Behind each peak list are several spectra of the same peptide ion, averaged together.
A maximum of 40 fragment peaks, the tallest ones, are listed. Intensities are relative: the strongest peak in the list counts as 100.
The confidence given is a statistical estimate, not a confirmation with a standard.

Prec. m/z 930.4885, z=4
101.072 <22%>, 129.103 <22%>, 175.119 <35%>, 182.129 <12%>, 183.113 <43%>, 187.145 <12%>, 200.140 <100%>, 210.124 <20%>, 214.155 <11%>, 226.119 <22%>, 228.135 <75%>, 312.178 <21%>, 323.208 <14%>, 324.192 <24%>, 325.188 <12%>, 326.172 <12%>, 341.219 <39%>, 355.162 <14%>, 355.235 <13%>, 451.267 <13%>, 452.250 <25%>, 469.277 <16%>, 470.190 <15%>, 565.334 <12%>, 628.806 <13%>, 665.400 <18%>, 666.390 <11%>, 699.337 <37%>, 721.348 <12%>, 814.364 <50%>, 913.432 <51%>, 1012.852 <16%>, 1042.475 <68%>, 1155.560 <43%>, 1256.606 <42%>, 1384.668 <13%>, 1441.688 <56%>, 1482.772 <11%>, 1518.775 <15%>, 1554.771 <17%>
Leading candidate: QVIQLTPQEDESTLKVELLIGQTLEVDC(+57.02)NLHR (90%)
Calculated monoisotopic mass: 3717.9247 Da
Bonds covered: 15 of 31
Interpreted peaks:
| m/z | ion |
|---|---|
| 101.072 | a1 |
| 175.119 | y1 |
| 200.140 | a2 |
| 210.124 | b2-H2O |
| 226.119 | int. PQ |
| 228.135 | b2 |
| 312.178 | y2 |
| 323.208 | b3-H2O |
| 324.192 | b3-NH3 |
| 341.219 | b3 |
| 355.162 | int. PQE |
| 355.235 | int. IQL |
| 451.267 | b4-H2O |
| 452.250 | b4-NH3 |
| 469.277 | b4 |
| 470.190 | int. PQED |
| 565.334 | b5-NH3 |
| 628.806 | y10++ |
| 665.400 | b6-H2O |
| 666.390 | b6-NH3 |
| 699.337 | y5 |
| 721.348 | y12++ |
| 814.364 | y6 |
| 913.432 | y7 |
| 1012.852 | y26+++ |
| 1042.475 | y8 |
| 1155.560 | y9 |
| 1256.606 | y10 |
| 1384.668 | y11 |
| 1441.688 | y12 |
| 1518.775 | y26++ |
| 1554.771 | y13 |

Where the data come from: Source species: Escherichia coli. Fragmentation: HCD.